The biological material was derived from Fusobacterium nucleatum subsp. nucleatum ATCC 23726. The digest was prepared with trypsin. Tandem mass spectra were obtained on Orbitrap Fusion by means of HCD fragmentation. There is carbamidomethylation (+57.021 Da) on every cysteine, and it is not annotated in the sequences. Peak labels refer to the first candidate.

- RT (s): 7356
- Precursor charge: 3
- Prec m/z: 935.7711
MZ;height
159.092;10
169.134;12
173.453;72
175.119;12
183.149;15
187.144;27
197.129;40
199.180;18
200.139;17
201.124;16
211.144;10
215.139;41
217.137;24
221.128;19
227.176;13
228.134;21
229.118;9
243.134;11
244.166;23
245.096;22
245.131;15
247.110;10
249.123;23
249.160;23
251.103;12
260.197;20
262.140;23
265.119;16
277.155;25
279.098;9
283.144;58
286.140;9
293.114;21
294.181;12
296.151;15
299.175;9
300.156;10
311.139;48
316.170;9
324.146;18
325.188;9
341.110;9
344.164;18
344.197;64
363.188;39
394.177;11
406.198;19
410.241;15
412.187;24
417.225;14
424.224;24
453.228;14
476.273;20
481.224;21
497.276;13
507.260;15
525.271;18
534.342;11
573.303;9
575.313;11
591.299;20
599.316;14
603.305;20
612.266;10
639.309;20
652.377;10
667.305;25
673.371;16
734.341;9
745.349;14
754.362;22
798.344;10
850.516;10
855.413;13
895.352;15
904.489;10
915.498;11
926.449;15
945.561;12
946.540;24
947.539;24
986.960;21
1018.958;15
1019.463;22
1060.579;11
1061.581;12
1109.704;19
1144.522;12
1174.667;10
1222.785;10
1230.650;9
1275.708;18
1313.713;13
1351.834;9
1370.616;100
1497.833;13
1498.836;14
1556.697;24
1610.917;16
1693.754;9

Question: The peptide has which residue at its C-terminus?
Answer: Lysine, written K.

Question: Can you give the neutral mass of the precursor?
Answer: 2804.291 Da, obtained as 3 × (m/z − 1.00728).

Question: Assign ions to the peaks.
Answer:
262.140 y2 +DK
363.188 y3 +T
476.273 y4 +I
591.299 y5 +D
296.151 y5^2
754.362 y6 +Y
855.413 y7 +T
926.449 y8 +A
1144.522 y10 +SM
1370.616 y12 +PE
1556.697 y13 +W
1693.754 y14 +H
1018.958 y17^2 +PM[+15.9949]V
215.139 b2 +LT
525.271 b4 +FY
986.960 y17-CH4SO^2
197.129 b2-H2O
344.197 b3-H2O
507.260 b4-H2O
187.144 a2
497.276 a4
344.164 internal PM[+15.9949]V
394.177 internal TFY-H2O
412.187 internal TFY
424.224 internal FYL
481.224 internal PM[+15.9949]VH
667.305 internal PM[+15.9949]VHW
159.092 immonium W
1019.463 y17^2 iso1

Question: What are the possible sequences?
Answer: LTFYLMPM[+15.9949]VHWPESMATYDITDK (confidence 0.95)
Looks chimeric with: EYLLELPLRADIALIK, 2+, precursor 935.56. Ions: y2 260.197, b2 293.114, b3 406.198, y10 1109.704, y11 1222.785, b11 1313.713, y12 1351.834, b13 1497.833, b14 1610.917